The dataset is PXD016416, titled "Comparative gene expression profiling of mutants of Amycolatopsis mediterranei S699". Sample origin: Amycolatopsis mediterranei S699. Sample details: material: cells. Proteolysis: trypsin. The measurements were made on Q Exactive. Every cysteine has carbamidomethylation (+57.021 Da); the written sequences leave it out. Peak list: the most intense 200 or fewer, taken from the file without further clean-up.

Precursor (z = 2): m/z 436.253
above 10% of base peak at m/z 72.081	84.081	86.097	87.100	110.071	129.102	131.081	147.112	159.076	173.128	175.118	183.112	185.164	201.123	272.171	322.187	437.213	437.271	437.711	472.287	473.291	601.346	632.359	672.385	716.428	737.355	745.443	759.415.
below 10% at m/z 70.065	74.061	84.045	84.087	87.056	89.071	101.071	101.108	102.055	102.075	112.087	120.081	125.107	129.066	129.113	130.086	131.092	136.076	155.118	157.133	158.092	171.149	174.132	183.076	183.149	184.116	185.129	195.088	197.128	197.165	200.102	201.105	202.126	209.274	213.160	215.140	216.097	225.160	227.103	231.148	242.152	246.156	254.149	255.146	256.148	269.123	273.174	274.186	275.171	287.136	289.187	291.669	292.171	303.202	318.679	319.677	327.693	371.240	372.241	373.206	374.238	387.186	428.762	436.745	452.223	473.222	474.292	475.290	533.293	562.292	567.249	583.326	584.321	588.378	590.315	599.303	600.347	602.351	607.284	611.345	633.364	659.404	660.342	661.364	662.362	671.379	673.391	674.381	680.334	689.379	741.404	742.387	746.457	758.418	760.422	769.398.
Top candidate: LSAQTVPR - 99%
Mods: none
Calculated mass: 870.4923 Da
Measured neutral mass: 870.491 Da
Order taken from the database: none
Peak assignments:
y1	175.118
y2	272.171
y3	371.240
y4	472.287
y5	600.347
y6	671.379
y7	758.418
b2	201.123
y1-NH3	158.092
y2-NH3	255.146
y5-H2O++	291.669
b2-H2O	183.112
b3-H2O	254.149
a2	173.128
SAQ-H2O internal	269.123
SAQ internal	287.136
imm P	70.065
imm V	72.081
imm T	74.061
imm Q-NH3	84.045
imm L/I	86.097
imm Q	101.071
imm R-NH3	112.087
imm R	129.113
imm L/I iso1	87.100
imm Q iso1	102.075
a2 iso1	174.132
b2-H2O iso1	184.116
b2 iso1	202.126
y2-NH3 iso1	256.148